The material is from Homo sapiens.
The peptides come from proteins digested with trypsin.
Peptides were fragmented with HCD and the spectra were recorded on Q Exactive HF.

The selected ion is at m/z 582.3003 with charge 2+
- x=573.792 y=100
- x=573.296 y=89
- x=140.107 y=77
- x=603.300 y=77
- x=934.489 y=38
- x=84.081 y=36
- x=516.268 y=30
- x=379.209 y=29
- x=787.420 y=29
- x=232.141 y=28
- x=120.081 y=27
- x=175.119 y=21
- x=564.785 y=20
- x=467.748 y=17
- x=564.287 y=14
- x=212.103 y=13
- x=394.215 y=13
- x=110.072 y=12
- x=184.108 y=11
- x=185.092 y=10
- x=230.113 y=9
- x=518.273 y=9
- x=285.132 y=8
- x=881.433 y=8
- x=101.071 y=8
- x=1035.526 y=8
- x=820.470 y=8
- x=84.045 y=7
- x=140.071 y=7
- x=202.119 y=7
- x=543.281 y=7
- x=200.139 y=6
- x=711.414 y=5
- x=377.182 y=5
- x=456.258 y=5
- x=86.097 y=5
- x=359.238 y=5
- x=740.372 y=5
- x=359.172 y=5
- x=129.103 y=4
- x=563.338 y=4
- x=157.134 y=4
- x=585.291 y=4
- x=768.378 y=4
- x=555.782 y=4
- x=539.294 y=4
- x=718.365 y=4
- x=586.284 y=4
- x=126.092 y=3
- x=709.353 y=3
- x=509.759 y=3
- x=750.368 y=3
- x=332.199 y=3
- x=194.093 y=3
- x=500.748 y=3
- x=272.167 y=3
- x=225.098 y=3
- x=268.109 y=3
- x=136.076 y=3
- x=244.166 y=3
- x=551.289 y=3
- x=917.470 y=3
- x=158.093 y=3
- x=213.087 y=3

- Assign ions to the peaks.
  175.119 -> y1 +R, 232.141 -> y2 +G, 379.209 -> y3 +F, 516.268 -> y4 +H, 603.300 -> y5 +S, 787.420 -> y6 +K[Propionyl], 394.215 -> y6^2, 934.489 -> y7 +F, 467.748 -> y7^2, 518.273 -> y8^2 +T, 230.113 -> b2 +QT, 377.182 -> b3 +F, 158.093 -> y1-NH3, 585.291 -> y5-H2O, 917.470 -> y7-NH3, 509.759 -> y8-NH3^2, 212.103 -> b2-H2O, 213.087 -> b2-NH3, 359.172 -> b3-H2O, 101.071 -> a1, 202.119 -> a2, 573.296 -> prec-H2O^2, 573.792 -> prec-NH3^2, 225.098 -> int(SH), 285.132 -> int(HF), 332.199 -> int(FK[Propionyl]), 84.045 -> Imm-Q-NH3, 110.072 -> Imm-H, 120.081 -> Imm-F

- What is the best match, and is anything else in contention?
  QTFK[Propionyl]SHFGR (confidence 0.90)

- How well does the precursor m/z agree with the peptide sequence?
  m/z calculated: 582.3014. Resulting error: -2.0 ppm.

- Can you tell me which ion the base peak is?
  At m/z 573.792: prec-NH3^2, corresponding to the whole peptide after loss of ammonia.